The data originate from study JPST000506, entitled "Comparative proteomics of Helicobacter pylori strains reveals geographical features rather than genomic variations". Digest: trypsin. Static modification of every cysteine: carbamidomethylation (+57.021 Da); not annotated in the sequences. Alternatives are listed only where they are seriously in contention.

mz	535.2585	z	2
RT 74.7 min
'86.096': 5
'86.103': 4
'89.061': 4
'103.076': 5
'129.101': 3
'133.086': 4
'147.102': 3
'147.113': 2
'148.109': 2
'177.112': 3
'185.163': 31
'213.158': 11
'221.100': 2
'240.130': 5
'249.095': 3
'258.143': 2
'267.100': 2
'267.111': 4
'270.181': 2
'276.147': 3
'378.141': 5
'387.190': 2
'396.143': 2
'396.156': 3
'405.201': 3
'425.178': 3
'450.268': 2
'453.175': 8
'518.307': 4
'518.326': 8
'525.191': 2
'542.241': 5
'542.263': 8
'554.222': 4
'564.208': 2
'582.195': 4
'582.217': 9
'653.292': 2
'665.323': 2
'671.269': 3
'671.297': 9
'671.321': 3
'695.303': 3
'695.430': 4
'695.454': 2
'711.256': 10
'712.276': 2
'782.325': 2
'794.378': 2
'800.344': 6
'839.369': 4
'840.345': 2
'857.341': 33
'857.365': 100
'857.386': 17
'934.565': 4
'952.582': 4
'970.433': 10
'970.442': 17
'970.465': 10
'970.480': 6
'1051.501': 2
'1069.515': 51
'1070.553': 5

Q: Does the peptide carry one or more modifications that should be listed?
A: No, there is none to report.

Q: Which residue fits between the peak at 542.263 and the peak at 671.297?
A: Subtraction gives 129.034, which matches the residue mass of glutamate (E) (129.043).

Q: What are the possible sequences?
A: VLGEEHEEK (prob. 99%)

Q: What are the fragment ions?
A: [(857.365, "y7"), (1069.515, "p"), (185.163, "a2"), (970.442, "y8"), (213.158, "b2"), (671.297, "y5"), (453.175, "internal GEEH"), (542.263, "y4"), (800.344, "y6"), (86.096, "L/I immonium"), (267.111, "internal EH"), (839.369, "y7-H2O"), (405.201, "y3"), (840.345, "y7-NH3"), (258.143, "y2-H2O"), (147.113, "y1"), (653.292, "y5-H2O"), (270.181, "b3"), (782.325, "y6-H2O"), (525.191, "internal EEHE"), (387.190, "y3-H2O"), (665.323, "b6"), (794.378, "b7")]

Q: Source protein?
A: Bifunctional DNA-directed RNA polymerase subunit beta-beta' (rpoBC, O25806, Helicobacter pylori), residues 1052 to 1060.